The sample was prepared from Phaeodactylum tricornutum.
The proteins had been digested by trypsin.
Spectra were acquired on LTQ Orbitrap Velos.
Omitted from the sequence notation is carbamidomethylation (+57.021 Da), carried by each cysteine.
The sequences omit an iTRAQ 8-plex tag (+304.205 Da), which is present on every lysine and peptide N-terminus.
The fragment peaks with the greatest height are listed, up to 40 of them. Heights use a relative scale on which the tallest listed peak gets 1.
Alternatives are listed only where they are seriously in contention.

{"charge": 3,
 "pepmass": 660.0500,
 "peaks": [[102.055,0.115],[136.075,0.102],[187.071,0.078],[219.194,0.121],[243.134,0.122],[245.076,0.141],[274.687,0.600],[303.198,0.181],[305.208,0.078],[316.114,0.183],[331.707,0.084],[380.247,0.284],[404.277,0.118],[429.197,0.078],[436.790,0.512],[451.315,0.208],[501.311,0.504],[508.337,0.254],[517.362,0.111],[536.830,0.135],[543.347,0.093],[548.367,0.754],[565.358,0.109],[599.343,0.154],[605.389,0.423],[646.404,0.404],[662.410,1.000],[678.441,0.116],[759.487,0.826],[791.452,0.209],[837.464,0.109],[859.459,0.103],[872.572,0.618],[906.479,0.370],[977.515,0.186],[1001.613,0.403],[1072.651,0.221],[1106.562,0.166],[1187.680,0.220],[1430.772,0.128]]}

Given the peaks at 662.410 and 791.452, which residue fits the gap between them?
That is a gap of 129.042, so it matches glutamate (E) (residue mass 129.043).

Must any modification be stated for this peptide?
No, there is none to report.

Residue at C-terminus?
Lysine [K].

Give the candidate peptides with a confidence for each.
VLEIIEADEGGPK - 0.99

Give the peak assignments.
immonium E (102.06), AD internal (187.07), LE internal (243.13), DE internal (245.08), y2++ (274.69), y3++ (303.20), EAD internal (316.11), y4++ (331.71), b1 (404.28), IEAD internal (429.20), y1 (451.32), b2 (517.36), y2 (548.37), y3 (605.39), b3 (646.40), y4 (662.41), b4 (759.49), y5 (791.45), b5 (872.57), y6 (906.48), y7 (977.52), b6 (1001.61), b7 (1072.65), y8 (1106.56), b8 (1187.68), b11 (1430.77)

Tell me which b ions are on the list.
b1, b2, b3, b4, b5, b6, b7, b8 and b11.